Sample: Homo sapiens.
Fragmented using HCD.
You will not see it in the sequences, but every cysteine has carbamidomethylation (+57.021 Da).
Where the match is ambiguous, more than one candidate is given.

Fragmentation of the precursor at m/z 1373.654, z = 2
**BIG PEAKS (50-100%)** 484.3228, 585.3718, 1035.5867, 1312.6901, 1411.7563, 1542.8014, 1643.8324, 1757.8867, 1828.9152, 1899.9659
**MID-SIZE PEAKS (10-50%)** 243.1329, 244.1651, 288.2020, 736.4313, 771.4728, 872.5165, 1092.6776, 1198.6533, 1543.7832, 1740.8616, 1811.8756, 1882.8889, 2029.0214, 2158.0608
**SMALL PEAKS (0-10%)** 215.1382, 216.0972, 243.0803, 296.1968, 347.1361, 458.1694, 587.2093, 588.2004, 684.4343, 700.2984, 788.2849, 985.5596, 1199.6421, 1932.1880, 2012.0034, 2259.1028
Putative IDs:
* IEMNTEEAANTMVNYYTSVTPVLR (confidence 99%)
Elemental formula: C118H188N30O41S2; Theoretical neutral mass: 2745.2990 Da; Bond coverage: 19 of 23; Species: Homo sapiens; Observed mass: 2745.293 Da; Order taken from the database: I1-E2, M3-N4, P21-V22, L23-R24
What each peak is: {"288.2020": "y2", "484.3228": "y4", "585.3718": "y5", "684.4343": "y6", "771.4728": "y7", "872.5165": "y8", "1035.5867": "y9", "1198.6533": "y10", "1312.6901": "y11", "1411.7563": "y12", "1542.8014": "y13", "1643.8324": "y14", "1757.8867": "y15", "1828.9152": "y16", "1899.9659": "y17", "2029.0214": "y18", "2158.0608": "y19", "2259.1028": "y20", "243.1329": "b2", "1740.8616": "y15-NH3", "1811.8756": "y16-NH3", "2012.0034": "y18-NH3", "700.2984": "b6-H2O", "215.1382": "a2", "216.0972": "int NT", "347.1361": "int MNT"}